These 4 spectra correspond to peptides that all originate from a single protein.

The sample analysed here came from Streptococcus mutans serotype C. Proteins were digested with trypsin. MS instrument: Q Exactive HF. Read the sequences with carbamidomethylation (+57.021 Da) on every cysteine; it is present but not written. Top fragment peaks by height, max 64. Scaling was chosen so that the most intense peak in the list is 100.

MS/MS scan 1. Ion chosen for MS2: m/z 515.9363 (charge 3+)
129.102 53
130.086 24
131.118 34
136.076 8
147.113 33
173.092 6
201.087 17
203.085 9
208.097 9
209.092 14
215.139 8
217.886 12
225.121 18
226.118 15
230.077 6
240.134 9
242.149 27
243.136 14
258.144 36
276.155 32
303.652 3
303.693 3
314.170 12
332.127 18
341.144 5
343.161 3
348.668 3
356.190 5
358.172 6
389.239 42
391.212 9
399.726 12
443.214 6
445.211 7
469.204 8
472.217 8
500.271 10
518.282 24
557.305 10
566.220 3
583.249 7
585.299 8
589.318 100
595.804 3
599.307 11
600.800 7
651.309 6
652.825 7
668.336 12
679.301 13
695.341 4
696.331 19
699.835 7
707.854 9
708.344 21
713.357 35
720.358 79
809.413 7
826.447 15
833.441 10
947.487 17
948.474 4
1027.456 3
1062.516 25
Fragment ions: 147.11: y1 | 276.16: y2 | 389.24: y3 | 518.28: y4 | 589.32: y5 | 720.36: y6 | 833.44: y7 | 947.49: y8 | 1062.52: y9 | 595.80: y10^2+ | 652.83: y11^2+ | 242.15: b2 | 356.19: b3 | 713.36: b6 | 826.45: b7 | 129.10: y1-H2O | 130.09: y1-NH3 | 258.14: y2-H2O | 500.27: y4-H2O | 707.85: y12-H2O^2+ | 708.34: y12-NH3^2+ | 225.12: b2-NH3 | 695.34: b6-H2O | 696.33: b6-NH3 | 348.67: b6-NH3^2+ | 809.41: b7-NH3 | 173.09: internal AE-CO | 201.09: internal AE | 203.09: internal MA | 230.08: internal DN | 314.17: internal AEL | 332.13: internal MAE | 343.16: internal DNL | 358.17: internal NKD | 443.21: internal AELE | 445.21: internal LMAE | 472.22: internal NKDN
Candidates:
- LQNKDNLMAELEK	firm, 99%

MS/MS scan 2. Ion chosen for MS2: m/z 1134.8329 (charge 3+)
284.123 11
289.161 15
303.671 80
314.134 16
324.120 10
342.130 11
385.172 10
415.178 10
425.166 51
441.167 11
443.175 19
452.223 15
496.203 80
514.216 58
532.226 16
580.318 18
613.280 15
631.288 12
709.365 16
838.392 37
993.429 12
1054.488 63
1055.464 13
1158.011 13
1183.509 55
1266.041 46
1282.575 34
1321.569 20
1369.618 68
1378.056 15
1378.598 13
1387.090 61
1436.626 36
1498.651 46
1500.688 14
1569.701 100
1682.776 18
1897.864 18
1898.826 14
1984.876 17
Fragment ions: 289.16: y2 | 452.22: y3 | 580.32: y4 | 709.37: y5 | 838.39: y6 | 1054.49: y8 | 1183.51: y9 | 1282.58: y10 | 1369.62: y11 | 1498.65: y12 | 1569.70: y13 | 1682.78: y14 | 1897.86: y16 | 1984.88: y17 | 532.23: b5 | 631.29: b6 | 342.13: b3-H2O | 443.18: b4-H2O | 514.22: b5-H2O | 613.28: b6-H2O
Candidates:
- ETETAVNQSEEEASSQIAESVESEEEKYNR	firm, 99%

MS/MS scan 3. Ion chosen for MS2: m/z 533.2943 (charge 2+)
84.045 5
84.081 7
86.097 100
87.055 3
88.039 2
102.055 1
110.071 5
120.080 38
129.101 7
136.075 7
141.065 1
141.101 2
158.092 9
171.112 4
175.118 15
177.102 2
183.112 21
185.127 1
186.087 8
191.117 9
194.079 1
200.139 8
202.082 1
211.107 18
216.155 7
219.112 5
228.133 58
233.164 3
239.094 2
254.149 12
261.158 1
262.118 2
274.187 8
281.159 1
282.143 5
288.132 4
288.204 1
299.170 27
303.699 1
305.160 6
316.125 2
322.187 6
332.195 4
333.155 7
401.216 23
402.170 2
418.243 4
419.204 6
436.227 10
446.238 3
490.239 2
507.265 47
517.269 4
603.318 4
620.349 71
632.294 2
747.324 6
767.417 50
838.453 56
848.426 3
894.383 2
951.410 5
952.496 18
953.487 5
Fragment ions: 175.12: y1 | 322.19: y2 | 436.23: y3 | 507.27: y4 | 620.35: y5 | 767.42: y6 | 838.45: y7 | 952.50: y8 | 228.13: b2 | 299.17: b3 | 446.24: b4 | 158.09: y1-NH3 | 305.16: y2-NH3 | 419.20: y3-NH3 | 490.24: y4-NH3 | 603.32: y5-NH3 | 211.11: b2-NH3 | 281.16: b3-H2O | 282.14: b3-NH3 | 200.14: a2 | 418.24: a4 | 185.13: internal LA | 186.09: internal NA | 191.12: internal AF-CO | 219.11: internal AF | 233.16: internal FL-CO | 261.16: internal FL | 262.12: internal NF | 332.20: internal AFL | 333.16: internal NAF | 86.10: imm. L/I | 87.06: imm. N | 120.08: imm. F
Candidates:
- LNAFLANFR	firm, 99%

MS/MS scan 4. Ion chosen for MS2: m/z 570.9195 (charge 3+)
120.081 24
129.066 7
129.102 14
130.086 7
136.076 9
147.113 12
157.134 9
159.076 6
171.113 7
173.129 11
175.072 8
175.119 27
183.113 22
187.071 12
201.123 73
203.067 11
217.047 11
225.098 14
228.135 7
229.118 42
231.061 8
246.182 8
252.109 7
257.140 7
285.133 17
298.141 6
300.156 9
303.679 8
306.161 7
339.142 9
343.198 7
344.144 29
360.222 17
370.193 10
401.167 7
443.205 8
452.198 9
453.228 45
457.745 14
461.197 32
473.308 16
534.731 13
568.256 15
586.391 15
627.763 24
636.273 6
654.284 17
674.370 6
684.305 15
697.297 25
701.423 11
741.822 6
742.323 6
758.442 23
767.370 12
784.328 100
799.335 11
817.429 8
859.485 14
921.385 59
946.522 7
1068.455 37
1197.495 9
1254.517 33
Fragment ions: 175.12: y1 | 306.16: y2 | 453.23: y3 | 568.26: y4 | 697.30: y5 | 784.33: y6 | 921.39: y7 | 461.20: y7^2+ | 1068.46: y8 | 534.73: y8^2+ | 1197.50: y9 | 1254.52: y10 | 627.76: y10^2+ | 684.31: y11^2+ | 741.82: y12^2+ | 799.34: y13^2+ | 229.12: b2 | 344.14: b3 | 201.12: a2 | 159.08: internal GE-CO | 171.11: internal IG | 187.07: internal GE | 203.07: internal DD-CO | 225.10: internal HS | 231.06: internal DD | 257.14: internal FH-CO | 285.13: internal FH | 300.16: internal IGE | 401.17: internal DDIG | 120.08: imm. F | 742.32: y12^2+ M+1
Candidates:
- IDDIGEFHSEDFMR	firm, 99%

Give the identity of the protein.
Signal recognition particle receptor FtsY (ftsY, Q8CWX8).

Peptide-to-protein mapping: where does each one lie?
ETETAVNQSEEEASSQIAESVESEEEKYNR (170-199), LNAFLANFR (212-220), LQNKDNLMAELEK (388-400), IDDIGEFHSEDFMR (478-491).

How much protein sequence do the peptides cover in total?
Residue count: 66 covered of 498 total (13%).